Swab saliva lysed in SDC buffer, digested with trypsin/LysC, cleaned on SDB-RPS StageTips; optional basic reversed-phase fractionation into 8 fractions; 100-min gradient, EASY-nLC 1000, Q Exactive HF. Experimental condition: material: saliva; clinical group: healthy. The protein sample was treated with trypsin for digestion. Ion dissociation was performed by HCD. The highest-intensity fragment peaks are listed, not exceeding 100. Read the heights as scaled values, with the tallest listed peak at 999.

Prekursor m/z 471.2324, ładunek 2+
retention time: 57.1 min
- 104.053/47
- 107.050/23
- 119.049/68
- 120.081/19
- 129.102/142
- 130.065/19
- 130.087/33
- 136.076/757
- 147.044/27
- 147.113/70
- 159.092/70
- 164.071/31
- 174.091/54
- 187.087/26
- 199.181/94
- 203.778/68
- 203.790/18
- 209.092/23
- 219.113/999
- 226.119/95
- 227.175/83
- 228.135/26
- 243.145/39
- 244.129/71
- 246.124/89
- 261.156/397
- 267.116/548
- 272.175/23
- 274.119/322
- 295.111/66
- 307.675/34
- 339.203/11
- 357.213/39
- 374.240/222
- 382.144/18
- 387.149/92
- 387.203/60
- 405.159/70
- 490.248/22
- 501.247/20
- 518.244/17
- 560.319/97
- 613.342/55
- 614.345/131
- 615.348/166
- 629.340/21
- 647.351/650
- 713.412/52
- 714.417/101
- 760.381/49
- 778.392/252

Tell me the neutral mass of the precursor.
In daltons, 940.450, from (m/z − 1.00728) × 2.

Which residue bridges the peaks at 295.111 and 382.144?
Taking the difference yields 87.033, in agreement with serine (S), residue mass 87.032.

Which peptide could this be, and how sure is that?
YMSWINK - 99%

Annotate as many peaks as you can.
104.05 (imm M), 129.10 (y1-H2O), 130.09 (y1-NH3), 136.08 (imm Y), 147.11 (y1), 159.09 (imm W), 228.14 (int(IN)), 243.15 (y2-H2O), 244.13 (y2-NH3), 246.12 (int(SW-CO)), 261.16 (y2), 267.12 (a2), 274.12 (int(SW)), 295.11 (b2), 357.21 (y3-NH3), 374.24 (y3), 382.14 (b3), 387.15 (int(MSW-H2O)), 387.20 (int(SWI)), 405.16 (int(MSW)), 501.25 (int(SWIN)), 518.24 (int(MSWI)), 560.32 (y4), 629.34 (y5-H2O), 647.35 (y5), 760.38 (y6-H2O), 778.39 (y6)

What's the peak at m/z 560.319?
The ion y4 accounts for m/z 560.319: the last 4 residues (WINK), charge 1+.

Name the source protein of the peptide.
Kallikrein-10 (KLK10, O43240), residues 265 to 271.

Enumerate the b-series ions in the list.
b2 and b3.

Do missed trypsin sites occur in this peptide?
It has none.